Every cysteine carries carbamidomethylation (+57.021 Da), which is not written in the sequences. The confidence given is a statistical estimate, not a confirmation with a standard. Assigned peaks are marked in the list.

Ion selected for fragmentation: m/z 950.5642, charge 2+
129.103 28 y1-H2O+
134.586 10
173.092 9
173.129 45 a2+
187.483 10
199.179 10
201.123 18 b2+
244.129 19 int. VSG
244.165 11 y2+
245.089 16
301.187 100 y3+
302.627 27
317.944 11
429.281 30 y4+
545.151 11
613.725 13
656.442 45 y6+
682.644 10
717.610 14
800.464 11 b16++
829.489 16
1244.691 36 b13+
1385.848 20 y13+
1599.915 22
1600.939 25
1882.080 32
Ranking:
  TVSGVAGPLVILDKVKGPK + a sodium ion in place of a proton (+21.982 Da) (site open)	40%

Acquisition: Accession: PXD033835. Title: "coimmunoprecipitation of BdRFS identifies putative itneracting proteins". Sample from Brachypodium distachyon. Sample details: material: leaf; health: healthy; extract: co-immunoprecipitation eluate, in-gel trypsin digest. Digestion protease: trypsin. These spectra were measured on Q Exactive HF. Fragment peaks have been charge-reduced to 1+ wherever their charge could be determined.